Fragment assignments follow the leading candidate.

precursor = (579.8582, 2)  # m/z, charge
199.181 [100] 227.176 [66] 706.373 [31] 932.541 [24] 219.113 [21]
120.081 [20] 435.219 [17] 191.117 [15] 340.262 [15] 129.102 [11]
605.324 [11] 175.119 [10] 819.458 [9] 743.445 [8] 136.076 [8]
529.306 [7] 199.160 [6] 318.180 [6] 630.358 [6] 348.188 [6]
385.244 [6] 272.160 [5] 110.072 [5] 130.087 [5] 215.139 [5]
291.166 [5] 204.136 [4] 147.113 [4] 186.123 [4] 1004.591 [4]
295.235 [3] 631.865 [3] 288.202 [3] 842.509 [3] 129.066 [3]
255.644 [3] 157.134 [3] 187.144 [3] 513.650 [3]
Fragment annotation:
  199.181 a2
  227.176 b2
  706.373 y8
  932.541 y10
  435.219 y5
  340.262 b3
  129.102 y1-H2O
  605.324 y7
  819.458 y9
  348.188 y4
  385.244 internal-LITG
  272.160 internal-ITG
  130.087 y1-NH3
  215.139 internal-IT
  291.166 y3
  204.136 y2
  147.113 y1
  186.123 y2-H2O
  187.144 internal-IT-CO
ID: IILITGISGSGK (99%)
Molecular formula: C52H95N13O16 | Monoisotopic mass: 1157.7020 Da | Bond coverage: 9 of 11 | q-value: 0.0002 | Protein's organism: Cupriavidus necator | Order taken from the database: G6-I7

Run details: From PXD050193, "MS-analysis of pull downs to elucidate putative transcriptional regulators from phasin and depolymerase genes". The sample originates from Cupriavidus necator H16. Sample details: strain: Re2058/pCB113 (derived from H16); material: promoter pull-down eluate from crude protein extract; medium: mineral salts medium with canola oil and urea; treatment: promoter DNA pull-down. The proteins were cleaved with trypsin. Mass spectrometer used: Q Exactive HF. Fragment m/z values are singly charged equivalents where a charge could be assigned, and as recorded otherwise.